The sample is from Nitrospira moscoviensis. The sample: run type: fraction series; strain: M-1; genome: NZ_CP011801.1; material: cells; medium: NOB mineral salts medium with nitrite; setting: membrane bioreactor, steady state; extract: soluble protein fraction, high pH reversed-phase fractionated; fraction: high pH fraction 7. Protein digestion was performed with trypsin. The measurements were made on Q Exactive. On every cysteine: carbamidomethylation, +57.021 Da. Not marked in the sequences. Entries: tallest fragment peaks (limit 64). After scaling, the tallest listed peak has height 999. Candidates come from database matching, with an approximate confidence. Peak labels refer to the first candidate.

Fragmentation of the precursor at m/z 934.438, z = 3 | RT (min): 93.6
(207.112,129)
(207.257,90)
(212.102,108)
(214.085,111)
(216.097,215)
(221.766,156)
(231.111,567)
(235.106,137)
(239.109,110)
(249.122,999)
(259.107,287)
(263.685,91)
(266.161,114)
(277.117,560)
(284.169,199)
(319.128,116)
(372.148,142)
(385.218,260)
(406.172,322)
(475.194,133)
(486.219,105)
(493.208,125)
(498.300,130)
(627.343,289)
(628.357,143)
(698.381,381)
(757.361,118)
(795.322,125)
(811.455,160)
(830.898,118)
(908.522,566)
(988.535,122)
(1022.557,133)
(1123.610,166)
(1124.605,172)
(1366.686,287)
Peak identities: int. FS-28 207.112 | int. NP 212.102 | int. SQ 216.097 | int. FS 235.106 | a2 249.122 | b2-18 259.107 | y2-18 266.161 | b2 277.117 | y2 284.169 | y3 385.218 | b3-18 406.172 | b4-18 493.208 | y4 498.300 | y5 627.343 | y6 698.381 | y13^2+ 757.361 | b7-18 795.322 | y7 811.455 | y14^2+ 830.898 | y8 908.522 | y9 1022.557 | y10 1123.610 | y10 M+1 1124.605 | y12 1366.686
Peptide: EFFSSSQLSQFM(ox)DQTNPLAEITHK 99%
Formula: C123H185N31O42S
Explained intensity: 76%
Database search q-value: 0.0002
Source protein: DNA-directed RNA polymerase subunit beta (rpoB, A0A0K2GAJ6)
Location: 511-534
Taxon: Nitrospira moscoviensis
Neutral mass: 2800.292 Da
Order not fixed by the main ion series: E1-F2, F3-Q10, D13-Q14, H23-K24